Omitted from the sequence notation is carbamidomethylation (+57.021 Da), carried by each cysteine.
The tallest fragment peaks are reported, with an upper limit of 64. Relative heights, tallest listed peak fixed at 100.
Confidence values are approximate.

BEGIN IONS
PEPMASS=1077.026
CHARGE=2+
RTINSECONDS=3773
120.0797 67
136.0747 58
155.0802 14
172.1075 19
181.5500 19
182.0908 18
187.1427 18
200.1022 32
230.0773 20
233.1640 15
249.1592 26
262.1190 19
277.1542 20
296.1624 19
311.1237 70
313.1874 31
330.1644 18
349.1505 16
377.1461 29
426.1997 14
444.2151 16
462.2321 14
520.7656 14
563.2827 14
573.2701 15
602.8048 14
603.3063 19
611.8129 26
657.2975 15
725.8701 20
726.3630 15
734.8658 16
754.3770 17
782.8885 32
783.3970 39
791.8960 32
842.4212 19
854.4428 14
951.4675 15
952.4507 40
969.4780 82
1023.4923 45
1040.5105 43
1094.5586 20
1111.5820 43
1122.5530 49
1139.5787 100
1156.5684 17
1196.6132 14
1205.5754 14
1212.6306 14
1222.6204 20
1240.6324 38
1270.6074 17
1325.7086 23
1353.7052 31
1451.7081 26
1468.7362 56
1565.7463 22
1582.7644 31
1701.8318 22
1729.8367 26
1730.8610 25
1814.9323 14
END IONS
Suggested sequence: QAIAENRADAVTLDGGFIYE [confident, 99%]
PTMs: none | Intensity explained: 79% | Cleavages seen: 13 of 19 | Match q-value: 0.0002 | Residues the ladder does not order: Q1-A2, A4-R7, Y19-E20
Assignments: b11 = 1139.58, b9 = 969.48, y2 = 311.12, F immonium = 120.08, Y immonium = 136.07, b14 = 1468.74, b11-17 = 1122.55, b10-17 = 1023.49, b10 = 1040.51, a11 = 1111.58, b9-17 = 952.45, b7 = 783.40, b12 = 1240.63, b16-18^2+ = 782.89, b16^2+ = 791.90, b2 = 200.10, b16 = 1582.76, b3 = 313.19, b13 = 1353.71, internal DGGF = 377.15, internal IY-28 = 249.16, b14-17 = 1451.71, b12-18^2+ = 611.81, b17 = 1729.84, a13 = 1325.71, b16-17 = 1565.75, internal IY = 277.15, b14-18^2+ = 725.87, b12-18 = 1222.62, internal DGG = 230.08, a2 = 172.11, b3-17 = 296.16, internal GGF = 262.12, b2-18 = 182.09, internal TLD = 330.16, b15-18^2+ = 754.38, b14^2+ = 734.87, b9-18 = 951.47, b14-17^2+ = 726.36, a12 = 1212.63, b10^2+ = 520.77, b8 = 854.44

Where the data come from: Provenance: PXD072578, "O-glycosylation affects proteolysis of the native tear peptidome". Species sampled: Homo sapiens. Sample details: material: tear fluid; extract: endogenous peptides (10 kDa filtrate). No protease step here; the peptides were measured undigested. The instrument in this experiment was Orbitrap Eclipse; ions were fragmented by HCD.